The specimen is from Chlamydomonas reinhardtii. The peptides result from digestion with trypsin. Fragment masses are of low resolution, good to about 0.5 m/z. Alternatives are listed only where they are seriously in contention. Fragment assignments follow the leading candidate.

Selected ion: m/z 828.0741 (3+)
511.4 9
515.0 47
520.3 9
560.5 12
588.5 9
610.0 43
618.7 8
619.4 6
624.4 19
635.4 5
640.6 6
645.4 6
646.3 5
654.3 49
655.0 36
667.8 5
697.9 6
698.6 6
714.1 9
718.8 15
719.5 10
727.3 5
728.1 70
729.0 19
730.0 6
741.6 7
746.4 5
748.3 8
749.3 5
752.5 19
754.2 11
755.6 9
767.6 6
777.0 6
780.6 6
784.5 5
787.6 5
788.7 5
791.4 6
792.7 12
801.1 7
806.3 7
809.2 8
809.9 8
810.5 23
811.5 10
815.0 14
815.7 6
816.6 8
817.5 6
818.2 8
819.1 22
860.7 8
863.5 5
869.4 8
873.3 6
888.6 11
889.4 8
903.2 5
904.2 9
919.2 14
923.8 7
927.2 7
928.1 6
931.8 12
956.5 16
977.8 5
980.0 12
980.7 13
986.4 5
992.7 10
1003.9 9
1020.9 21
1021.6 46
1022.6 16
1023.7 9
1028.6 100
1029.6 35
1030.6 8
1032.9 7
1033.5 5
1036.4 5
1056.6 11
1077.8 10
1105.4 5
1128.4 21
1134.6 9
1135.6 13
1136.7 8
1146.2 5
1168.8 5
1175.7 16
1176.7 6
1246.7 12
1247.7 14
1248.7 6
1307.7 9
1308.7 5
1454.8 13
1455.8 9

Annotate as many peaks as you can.
931.8 y8, 1028.6 y9, 515.0 y9++, 1175.7 y10, 588.5 y10++, 1246.7 y11, 919.2 y16++, 1077.8 y18++, 873.3 b7, 1036.4 b8, 618.7 b10++, 1307.7 b11, 654.3 b11++, 1454.8 b12, 728.1 b12++, 1168.8 b20++, 610.0 b10-H2O++, 1029.6 y9 isotope, 1176.7 y10 isotope, 1308.7 b11 isotope, 1455.8 b12 isotope

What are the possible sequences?
RGDMWVQYTVAFPPSLTEEQK [firm, 99%]

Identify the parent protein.
Uncharacterized protein (CHLRE_07g320150v5, A8I6Y0), residues 322 to 342.

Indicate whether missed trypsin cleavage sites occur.
Count: 1. Location: after R1.

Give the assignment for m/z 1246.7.
You are looking at y11 at m/z 1246.7, which corresponds to the last 11 residues (AFPPSLTEEQK), charge 1+.